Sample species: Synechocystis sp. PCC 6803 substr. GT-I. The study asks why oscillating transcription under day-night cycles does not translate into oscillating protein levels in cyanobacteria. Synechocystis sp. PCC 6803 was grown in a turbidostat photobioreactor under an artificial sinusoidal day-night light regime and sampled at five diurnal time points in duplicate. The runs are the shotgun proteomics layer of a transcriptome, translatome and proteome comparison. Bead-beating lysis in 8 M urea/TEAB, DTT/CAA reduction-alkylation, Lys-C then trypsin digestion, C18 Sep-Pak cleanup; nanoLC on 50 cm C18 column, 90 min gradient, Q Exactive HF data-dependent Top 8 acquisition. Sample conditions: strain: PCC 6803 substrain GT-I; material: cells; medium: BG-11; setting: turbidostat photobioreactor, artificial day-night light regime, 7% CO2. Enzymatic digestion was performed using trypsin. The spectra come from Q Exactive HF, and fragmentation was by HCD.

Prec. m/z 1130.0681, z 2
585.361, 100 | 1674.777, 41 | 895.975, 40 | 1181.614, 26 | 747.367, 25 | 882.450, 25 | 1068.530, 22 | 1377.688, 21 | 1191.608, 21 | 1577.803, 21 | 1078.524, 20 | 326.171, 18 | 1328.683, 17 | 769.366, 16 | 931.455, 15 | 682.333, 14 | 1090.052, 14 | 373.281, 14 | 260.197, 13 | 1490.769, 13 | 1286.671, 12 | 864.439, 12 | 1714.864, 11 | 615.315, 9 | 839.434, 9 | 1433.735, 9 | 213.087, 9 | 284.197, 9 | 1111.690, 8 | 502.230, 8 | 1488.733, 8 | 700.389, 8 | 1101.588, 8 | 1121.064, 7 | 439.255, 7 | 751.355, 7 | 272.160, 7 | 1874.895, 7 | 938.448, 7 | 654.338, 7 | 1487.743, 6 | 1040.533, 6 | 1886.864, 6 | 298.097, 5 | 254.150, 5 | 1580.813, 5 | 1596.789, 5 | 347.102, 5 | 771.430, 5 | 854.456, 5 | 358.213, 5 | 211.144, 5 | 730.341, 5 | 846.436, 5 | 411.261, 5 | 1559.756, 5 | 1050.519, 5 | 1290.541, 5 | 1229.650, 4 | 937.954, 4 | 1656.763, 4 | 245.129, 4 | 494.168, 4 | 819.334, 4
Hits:
#1 LGTIC(cam)HSLWLFC(cam)ADPDLLK	0.99
Chemical formula: C103H159N25O28S2 | Calculated mass: 2258.1228 Da | Intensity explained: 72% | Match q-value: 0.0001 | Protein match: Slr1854 protein (slr1854, P73605) | Protein positions: 121-139 | Species: Synechocystis sp. | Neutral mass: 2258.122 Da | Stretches of unproven order: L1-T3, P15-D16, L18-K19
Annotated peaks:
mz,ion
213.09,int. DP
254.15,b3-H2O
260.20,y2
272.16,b3
298.10,int. C(cam)H
326.17,int. PDL
347.10,int. C(cam)AD
373.28,y3
439.26,int. PDLL
494.17,int. FC(cam)AD
585.36,y5
654.34,a6
682.33,b6
700.39,y6
751.36,b7-H2O
769.37,b7
771.43,y7
854.46,a8
864.44,b8-H2O
882.45,b8
931.46,y8
937.95,y15^2
938.45,y15^2 isotope
1040.53,a9
1050.52,b9-H2O
1068.53,b9
1078.52,y9
1121.06,parent-H2O^2
1181.61,b10
1191.61,y10
1328.68,b11
1377.69,y11
1490.77,y12
1559.76,b13
1577.80,y13
1656.76,b14-H2O
1674.78,b14
1714.86,y14
1874.90,y15
1886.86,b16